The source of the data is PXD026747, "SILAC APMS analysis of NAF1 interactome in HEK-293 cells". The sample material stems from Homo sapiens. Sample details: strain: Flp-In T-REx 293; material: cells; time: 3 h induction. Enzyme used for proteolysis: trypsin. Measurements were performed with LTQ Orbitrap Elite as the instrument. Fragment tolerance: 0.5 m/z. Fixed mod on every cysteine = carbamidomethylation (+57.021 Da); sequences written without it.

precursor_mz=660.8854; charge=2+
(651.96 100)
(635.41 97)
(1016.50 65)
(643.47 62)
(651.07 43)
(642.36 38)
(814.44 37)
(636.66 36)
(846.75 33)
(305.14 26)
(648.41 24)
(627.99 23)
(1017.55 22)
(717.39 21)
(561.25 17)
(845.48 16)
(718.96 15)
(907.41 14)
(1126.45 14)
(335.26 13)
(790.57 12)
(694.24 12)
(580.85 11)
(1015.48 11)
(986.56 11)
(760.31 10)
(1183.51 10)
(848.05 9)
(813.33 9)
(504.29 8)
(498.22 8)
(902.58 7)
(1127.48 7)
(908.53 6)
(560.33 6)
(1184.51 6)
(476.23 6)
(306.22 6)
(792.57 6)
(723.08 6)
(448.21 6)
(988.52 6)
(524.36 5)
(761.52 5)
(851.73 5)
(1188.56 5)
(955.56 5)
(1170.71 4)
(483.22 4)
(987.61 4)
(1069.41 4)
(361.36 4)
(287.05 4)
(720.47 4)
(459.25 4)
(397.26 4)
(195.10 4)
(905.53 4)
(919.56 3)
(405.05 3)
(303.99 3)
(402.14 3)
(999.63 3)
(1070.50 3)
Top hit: R[Label:13C(6)]GDIIGVQGNPGK[Label:2H(4)]
Confidence in the match: 0.99
Theoretical neutral mass: 1319.7555 Da | Error: +0.6 ppm | Intensity explained: 35% | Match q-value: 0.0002
Assignments:
| m/z | ion |
|---|---|
| 305.14 | y3 |
| 335.26 | b3 |
| 402.14 | y4-NH3 |
| 448.21 | b4 |
| 459.25 | y5-NH3 |
| 476.23 | y5 |
| 561.25 | b5 |
| 651.96 | precursor-H2O(2+) |
| 717.39 | b7 |
| 760.31 | y8 |
| 845.48 | b8 |
| 902.58 | b9 |
| 986.56 | y10 |
| 987.61 | y10 iso1 |
| 988.52 | a10 |
| 999.63 | b10-NH3 |
| 1016.50 | b10 |
| 1017.55 | b10 iso1 |
| 1170.71 | b12 |